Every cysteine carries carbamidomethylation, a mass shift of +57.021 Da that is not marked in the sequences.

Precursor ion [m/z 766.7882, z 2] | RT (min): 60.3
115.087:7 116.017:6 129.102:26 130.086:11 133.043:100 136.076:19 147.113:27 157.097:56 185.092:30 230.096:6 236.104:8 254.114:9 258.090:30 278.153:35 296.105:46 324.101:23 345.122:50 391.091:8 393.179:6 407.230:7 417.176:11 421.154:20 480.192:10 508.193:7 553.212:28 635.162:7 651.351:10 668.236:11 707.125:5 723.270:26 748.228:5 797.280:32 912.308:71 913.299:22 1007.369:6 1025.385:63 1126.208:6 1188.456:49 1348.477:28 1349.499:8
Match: SPCYIDEDCDMK - 0.99
Modifications: only the fixed ones; Calculated monoisotopic mass: 1531.5629 Da; Precursor mass error: -0.7 ppm; Explained intensity: 88%; Bond coverage: 11 of 11; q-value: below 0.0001; Protein match: Aldehyde dehydrogenase domain-containing protein (NEMVEDRAFT_v1g170078, A7SFM8); Residues whose order the peaks leave open: none
Peaks accounted for:
115.087 7 ?
116.017 6 ?
129.102 26 y1-H2O
130.086 11 y1-NH3
133.043 100 immonium C(cam)
136.076 19 immonium Y
147.113 27 y1
157.097 56 a2
185.092 30 b2
230.096 6 int PC-CO
236.104 8 ?
254.114 9 ?
258.090 30 int PC
278.153 35 y2
296.105 46 int CY-CO
324.101 23 int CY
345.122 50 b3
391.091 8 int DCD
393.179 6 y3
407.230 7 ?
417.176 11 ?
421.154 20 int PCY
480.192 10 a4
508.193 7 b4
553.212 28 y4
635.162 7 ?
651.351 10 ?
668.236 11 y5
707.125 5 ?
723.270 26 y11++
748.228 5 ?
797.280 32 y6
912.308 71 y7
913.299 22 ?
1007.369 6 y8-H2O
1025.385 63 y8
1126.208 6 ?
1188.456 49 y9
1348.477 28 y10
1349.499 8 ?

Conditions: The sample was taken from Nematostella vectensis. Digest: trypsin. Instrument and fragmentation method: Q Exactive, HCD.